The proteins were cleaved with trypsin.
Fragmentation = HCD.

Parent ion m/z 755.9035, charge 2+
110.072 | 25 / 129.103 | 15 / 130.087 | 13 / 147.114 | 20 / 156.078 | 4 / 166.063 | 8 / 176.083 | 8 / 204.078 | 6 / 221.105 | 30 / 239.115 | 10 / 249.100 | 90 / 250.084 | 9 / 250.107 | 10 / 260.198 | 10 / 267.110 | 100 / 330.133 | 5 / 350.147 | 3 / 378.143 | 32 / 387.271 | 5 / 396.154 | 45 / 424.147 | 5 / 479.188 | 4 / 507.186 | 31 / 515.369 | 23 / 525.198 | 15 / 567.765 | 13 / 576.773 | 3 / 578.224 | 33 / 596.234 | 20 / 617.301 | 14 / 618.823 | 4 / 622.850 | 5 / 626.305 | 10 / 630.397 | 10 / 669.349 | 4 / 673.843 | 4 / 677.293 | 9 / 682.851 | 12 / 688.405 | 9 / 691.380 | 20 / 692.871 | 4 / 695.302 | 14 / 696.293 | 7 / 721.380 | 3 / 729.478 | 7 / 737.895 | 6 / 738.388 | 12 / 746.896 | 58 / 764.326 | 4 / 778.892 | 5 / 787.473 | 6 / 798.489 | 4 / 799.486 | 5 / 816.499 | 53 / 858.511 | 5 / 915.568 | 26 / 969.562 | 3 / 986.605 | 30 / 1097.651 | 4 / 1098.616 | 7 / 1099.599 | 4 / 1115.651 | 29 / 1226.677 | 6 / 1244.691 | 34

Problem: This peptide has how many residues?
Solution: Peptide length = 13 residues.

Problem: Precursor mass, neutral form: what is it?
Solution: From (m/z − 1.00728) × 2 we get 1509.792 Da.

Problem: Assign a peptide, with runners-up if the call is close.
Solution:
1. EHEEAVSVDRVLK: confident, 99%

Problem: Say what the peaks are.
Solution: {"Imm-H": 110.07, "y1-H2O": 129.10, "y1-NH3": 130.09, "y1": 147.11, "a2": 239.12, "b2-H2O": 249.10, "y2": 260.20, "b2": 267.11, "int EEA": 330.13, "b3-H2O": 378.14, "b3": 396.15, "b4-H2O": 507.19, "y4": 515.37, "b4": 525.20, "b10-H2O^2": 567.77, "b10^2": 576.77, "b5-H2O": 578.22, "b5": 596.23, "b11-H2O^2": 617.30, "y11^2": 622.85, "b11^2": 626.31, "y5": 630.40, "b12-H2O^2": 673.84, "b6-H2O": 677.29, "b12^2": 682.85, "y12^2": 691.38, "b6": 695.30, "precursor-H2O^2": 746.90, "b7-H2O": 764.33, "y7-H2O": 798.49, "y7": 816.50, "y8": 915.57, "y9": 986.61, "y10-NH3": 1098.62, "y10": 1115.65, "y11-H2O": 1226.68, "y11": 1244.69}